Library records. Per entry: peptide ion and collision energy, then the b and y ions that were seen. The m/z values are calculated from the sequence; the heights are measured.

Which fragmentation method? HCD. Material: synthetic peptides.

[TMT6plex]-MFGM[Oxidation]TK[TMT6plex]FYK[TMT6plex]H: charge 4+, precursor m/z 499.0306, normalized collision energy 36
156.077 [1.000] <y_1>
257.171 [0.100] <y_2++>
338.703 [0.080] <y_3++>
361.211 [0.210] <b_1>
394.246 [0.120] <y_5+++>
412.237 [0.090] <y_4++>
427.929 [0.020] <y_6+++>
508.279 [0.130] <b_2>
513.335 [0.600] <y_2>
544.971 [0.020] <y_9+++>
565.301 [0.470] <b_3>
585.824 [0.210] <b_6++>
590.866 [0.100] <y_5++>
613.349 [0.290] <b_9+++>
641.390 [0.120] <y_6++>
659.359 [0.080] <b_7++>
676.398 [0.150] <y_3>
712.336 [0.050] <b_4>
740.890 [0.020] <b_8++>
816.952 [0.010] <y_9++>
823.466 [0.140] <y_4>

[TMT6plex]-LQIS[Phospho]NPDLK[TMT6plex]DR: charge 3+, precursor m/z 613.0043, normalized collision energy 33
175.119 [0.580] <y_1>
290.146 [0.030] <y_2>
324.206 [0.020] <y_3++>
343.254 [0.140] <b_1>
380.748 [1.000] <y_4++>
471.313 [0.110] <b_2>
486.787 [0.220] <y_6++>
543.809 [0.240] <y_7++>
584.397 [0.030] <b_3>
760.488 [0.020] <y_4>
831.947 [0.070] <b_10++>

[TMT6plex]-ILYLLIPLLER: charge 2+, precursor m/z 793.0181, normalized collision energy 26
343.254 [1.000] <b_1>
456.338 [0.500] <b_2>
958.654 [1.000] <b_6>
1129.698 [0.500] <y_9>
1242.782 [1.000] <y_10>

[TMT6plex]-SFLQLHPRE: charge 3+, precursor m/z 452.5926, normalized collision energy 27
269.640 [0.170] <y_4++>
304.162 [0.030] <y_2>
317.202 [0.040] <b_1>
326.182 [0.050] <y_5++>
390.212 [0.010] <y_6++>
401.214 [1.000] <y_3>
446.754 [0.010] <y_7++>
464.271 [0.630] <b_2>
478.282 [0.120] <b_6++>
520.288 [0.020] <y_8++>
538.273 [0.650] <y_4>
577.355 [0.580] <b_3>
651.357 [0.420] <y_5>
705.413 [0.660] <b_4>
779.416 [0.120] <y_6>
818.497 [0.420] <b_5>

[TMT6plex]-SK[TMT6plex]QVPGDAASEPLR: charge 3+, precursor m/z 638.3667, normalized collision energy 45
175.119 [0.750] <y_1>
288.203 [0.050] <y_2>
317.202 [0.160] <b_1>
337.734 [0.390] <b_2++>
385.256 [0.800] <y_3>
401.763 [1.000] <b_3++>
451.297 [0.400] <b_4++>
499.824 [0.010] <b_5++>
514.298 [0.060] <y_4>
528.334 [0.050] <b_6++>
585.848 [0.770] <b_7++>
601.330 [0.100] <y_5>
621.366 [0.220] <b_8++>
656.885 [0.130] <b_9++>
672.367 [0.120] <y_6>
674.460 [0.120] <b_2>
700.401 [0.050] <b_10++>
743.405 [0.820] <y_7>
764.922 [0.010] <b_11++>
802.519 [0.250] <b_3>
858.432 [0.090] <y_8>
901.587 [0.090] <b_4>
915.453 [0.190] <y_9>
1012.506 [0.720] <y_10>
1111.574 [0.080] <y_11>
1170.688 [0.020] <b_7>
1239.633 [0.030] <y_12>